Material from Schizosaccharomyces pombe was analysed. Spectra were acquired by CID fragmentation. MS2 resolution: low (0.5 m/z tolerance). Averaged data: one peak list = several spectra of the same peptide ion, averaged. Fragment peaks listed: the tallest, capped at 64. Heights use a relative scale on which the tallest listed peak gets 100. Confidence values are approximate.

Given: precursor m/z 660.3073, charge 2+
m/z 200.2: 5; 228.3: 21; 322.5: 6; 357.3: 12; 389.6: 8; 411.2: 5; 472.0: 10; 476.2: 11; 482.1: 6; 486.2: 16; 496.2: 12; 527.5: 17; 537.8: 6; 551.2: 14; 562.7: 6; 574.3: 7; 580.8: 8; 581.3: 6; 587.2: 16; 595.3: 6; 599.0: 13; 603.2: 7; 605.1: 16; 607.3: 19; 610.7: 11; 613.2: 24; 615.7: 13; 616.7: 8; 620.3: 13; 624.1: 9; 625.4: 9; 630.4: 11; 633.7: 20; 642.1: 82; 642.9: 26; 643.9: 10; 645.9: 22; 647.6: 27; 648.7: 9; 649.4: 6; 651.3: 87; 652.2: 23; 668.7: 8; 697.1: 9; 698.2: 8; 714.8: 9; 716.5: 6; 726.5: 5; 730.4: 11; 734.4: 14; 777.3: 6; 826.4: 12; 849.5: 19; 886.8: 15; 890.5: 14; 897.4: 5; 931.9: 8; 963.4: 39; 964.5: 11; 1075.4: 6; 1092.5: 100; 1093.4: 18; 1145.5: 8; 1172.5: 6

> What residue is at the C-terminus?
That is arginine (R).

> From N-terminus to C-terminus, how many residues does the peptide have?
11 amino acid residues.

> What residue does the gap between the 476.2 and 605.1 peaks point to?
The peaks are 128.9 apart, matching glutamate (E) with residue mass 129.0.

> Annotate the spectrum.
ion	m/z
y4+	476.2
y5+	605.1
y6+	734.4
y7+	849.5
y8+	963.4
y9+	1092.5
b2+	228.3
b3+	357.3
b10+	1145.5
y6-H2O+	716.5
y9-NH3+	1075.4
y9-H2O++	537.8
b7-H2O+	826.4
a2+	200.2
precursor-H2O++	651.3
y8+ 13C	964.5
y9+ 13C	1093.4

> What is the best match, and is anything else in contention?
{"NLENDEESTLR": "99%"}

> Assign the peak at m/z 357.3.
m/z 357.3 is b3+: the first 3 residues (NLE), charge 1+.

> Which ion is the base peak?
The peak at m/z 1092.5 is the ion y9+, which here means the last 9 residues (ENDEESTLR), charge 1+.